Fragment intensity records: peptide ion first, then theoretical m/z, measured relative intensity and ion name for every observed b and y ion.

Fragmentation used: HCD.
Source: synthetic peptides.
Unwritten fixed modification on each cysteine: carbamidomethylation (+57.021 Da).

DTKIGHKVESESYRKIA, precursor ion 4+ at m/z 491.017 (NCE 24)
390.722	33	b7++
437.242	33	y11+++
539.630	67	y14+++
582.328	100	y15+++
591.312	67	y10++

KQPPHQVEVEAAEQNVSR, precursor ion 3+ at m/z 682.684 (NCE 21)
257.161	10	b2
262.151	20	y2
358.696	20	b6++
408.230	20	b7++
472.751	50	b8++
475.262	20	y4
522.285	60	b9++
586.807	70	b10++
603.321	30	y5
622.325	90	b11++
657.844	80	b12++
722.365	50	b13++
732.363	60	y6
786.394	30	b14++
803.401	60	y7
874.438	40	y8
892.950	20	b16++
895.445	100	y16++
959.474	20	y17++
1003.480	30	y9
1102.549	10	y10
1231.591	10	y11

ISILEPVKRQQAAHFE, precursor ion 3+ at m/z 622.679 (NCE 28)
148.060	15	y1
201.123	35	b2
295.129	17	y2
314.207	16	b3
427.292	4	b4
432.188	12	y3
493.744	1	y8++
503.225	3	y4
557.791	2	y9++
574.262	2	y5
607.325	4	y10++
655.852	100	y11++
717.925	3	b13++
720.373	45	y12++
776.915	80	y13++
786.454	23	b14++
833.457	48	y14++
876.973	71	y15++
986.480	1	y8
1114.575	1	y9
1310.696	3	y11

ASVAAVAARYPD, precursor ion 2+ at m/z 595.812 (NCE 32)
159.076	9	b2
231.098	44	y2
258.145	30	b3
329.182	32	b4
394.161	10	y3
396.206	3	y7++
399.235	2	b9++
400.219	19	b5
499.287	4	b6
550.262	15	y4
570.325	1	b7
621.299	47	y5
692.336	100	y6
791.405	78	y7
797.463	16	b9
862.442	70	y8
933.479	56	y9
960.526	13	b10
1032.547	4	y10

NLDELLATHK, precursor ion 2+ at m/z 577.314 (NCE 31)
147.113	5	y1
228.134	37	b2
284.172	17	y2
343.161	9	b3
385.219	15	y3
456.257	26	y4
463.751	4	y8++
472.204	10	b4
520.293	10	y9++
569.341	31	y5
585.288	4	b5
682.425	22	y6
698.372	2	b6
811.467	27	y7
926.494	100	y8
1039.578	3	y9